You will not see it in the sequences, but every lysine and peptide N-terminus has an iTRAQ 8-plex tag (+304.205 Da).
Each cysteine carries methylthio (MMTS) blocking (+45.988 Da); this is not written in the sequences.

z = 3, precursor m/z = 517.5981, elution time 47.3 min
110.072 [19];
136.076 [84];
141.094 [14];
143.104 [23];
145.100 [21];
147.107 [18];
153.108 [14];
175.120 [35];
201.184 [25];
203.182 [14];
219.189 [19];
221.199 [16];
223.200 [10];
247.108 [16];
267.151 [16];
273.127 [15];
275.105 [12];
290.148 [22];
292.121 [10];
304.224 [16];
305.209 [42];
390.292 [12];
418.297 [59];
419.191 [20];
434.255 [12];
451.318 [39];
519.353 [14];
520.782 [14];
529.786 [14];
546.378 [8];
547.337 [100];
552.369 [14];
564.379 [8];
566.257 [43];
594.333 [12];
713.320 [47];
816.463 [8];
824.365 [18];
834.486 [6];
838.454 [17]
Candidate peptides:
1. IEYQFFEDR 0.99
Elemental formula: C65[13C]7H103N16[15N]O21
Theoretical neutral mass: 1549.7720 Da
Share of listed intensity explained: 50%
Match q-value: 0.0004
Organism: Homo sapiens
Observed mass: 1549.772 Da
Order not shown by the fragments: Y3-Q4
Peak assignments:
110.072 [19] (unknown);
136.076 [84] (immonium Y);
141.094 [14] (unknown);
143.104 [23] (unknown);
145.100 [21] (unknown);
147.107 [18] (unknown);
153.108 [14] (unknown);
175.120 [35] (y1);
201.184 [25] (unknown);
203.182 [14] (unknown);
219.189 [19] (unknown);
221.199 [16] (unknown);
223.200 [10] (unknown);
247.108 [16] (unknown);
267.151 [16] (unknown);
273.127 [15] (unknown);
275.105 [12] (unknown);
290.148 [22] (y2);
292.121 [10] (unknown);
304.224 [16] (unknown);
305.209 [42] (unknown);
390.292 [12] (unknown);
418.297 [59] (b1);
419.191 [20] (y3);
434.255 [12] (unknown);
451.318 [39] (unknown);
519.353 [14] (a2);
520.782 [14] (unknown);
529.786 [14] (unknown);
546.378 [8] (unknown);
547.337 [100] (b2);
552.369 [14] (unknown);
564.379 [8] (unknown);
566.257 [43] (y4);
594.333 [12] (unknown);
713.320 [47] (y5);
816.463 [8] (unknown);
824.365 [18] (y6-NH3);
834.486 [6] (unknown);
838.454 [17] (b4)

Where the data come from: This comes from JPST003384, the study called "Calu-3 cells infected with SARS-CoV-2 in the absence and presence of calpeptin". Sample source (organism): Homo sapiens. The sample: strain: Calu-3; material: cells. Protein cleavage by trypsin. The instrument was TripleTOF 5600.